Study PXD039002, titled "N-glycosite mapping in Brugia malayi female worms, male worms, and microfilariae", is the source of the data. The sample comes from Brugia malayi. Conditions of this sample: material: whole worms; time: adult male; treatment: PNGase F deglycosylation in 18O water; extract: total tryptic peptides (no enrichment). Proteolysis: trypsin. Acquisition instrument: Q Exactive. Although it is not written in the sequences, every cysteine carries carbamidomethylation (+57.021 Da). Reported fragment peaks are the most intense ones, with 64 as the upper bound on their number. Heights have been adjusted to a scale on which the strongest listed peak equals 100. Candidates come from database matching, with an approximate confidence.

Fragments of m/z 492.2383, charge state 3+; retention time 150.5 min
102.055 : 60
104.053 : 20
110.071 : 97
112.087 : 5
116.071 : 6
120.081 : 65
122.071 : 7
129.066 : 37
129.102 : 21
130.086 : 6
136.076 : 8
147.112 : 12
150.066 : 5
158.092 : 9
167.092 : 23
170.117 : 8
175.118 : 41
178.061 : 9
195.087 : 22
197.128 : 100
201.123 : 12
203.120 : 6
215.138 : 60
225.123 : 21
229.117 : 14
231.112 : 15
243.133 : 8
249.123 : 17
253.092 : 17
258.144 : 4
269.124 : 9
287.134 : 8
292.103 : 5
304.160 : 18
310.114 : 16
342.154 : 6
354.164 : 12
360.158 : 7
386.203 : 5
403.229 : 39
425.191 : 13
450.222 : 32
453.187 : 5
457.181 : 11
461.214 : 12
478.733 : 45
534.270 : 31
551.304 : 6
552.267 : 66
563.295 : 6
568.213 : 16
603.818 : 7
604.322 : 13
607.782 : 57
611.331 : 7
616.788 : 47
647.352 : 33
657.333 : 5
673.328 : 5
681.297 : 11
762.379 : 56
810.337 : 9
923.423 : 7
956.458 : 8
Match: EIEFGHDLMVER
Chance of being right: 99%
Molecular formula: C64H99N17O21S | Mass error: +0.6 ppm | Intensity explained: 72% | Bond coverage: 11 of 11 | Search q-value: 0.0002 | From protein: Bm10411 (Bm10411, A0A0K0IN57) | Neutral mass: 1473.693 Da | Order not shown by the fragments: none
Ions assigned:
102.055 → a1
104.053 → imm. M
110.071 → imm. H
112.087 → imm. R-17
120.081 → imm. F
158.092 → y1-17
167.092 → int(GH-28)
175.118 → y1
195.087 → int(GH)
201.123 → int(DL-28)
215.138 → a2
225.123 → b2-18
229.117 → int(DL)
243.133 → b2
253.092 → int(HD)
287.134 → y2-17
304.160 → y2
310.114 → int(GHD)
342.154 → int(FGH)
354.164 → b3-18
360.158 → int(DLM)
386.203 → y3-17
403.229 → y3
450.222 → y7^2
457.181 → int(FGHD)
478.733 → y8^2
534.270 → y4
552.267 → y9^2
607.782 → y10-18^2
616.788 → y10^2
647.352 → y5
673.328 → y11^2
762.379 → y6
810.337 → b7-18
923.423 → b8-18
956.458 → y8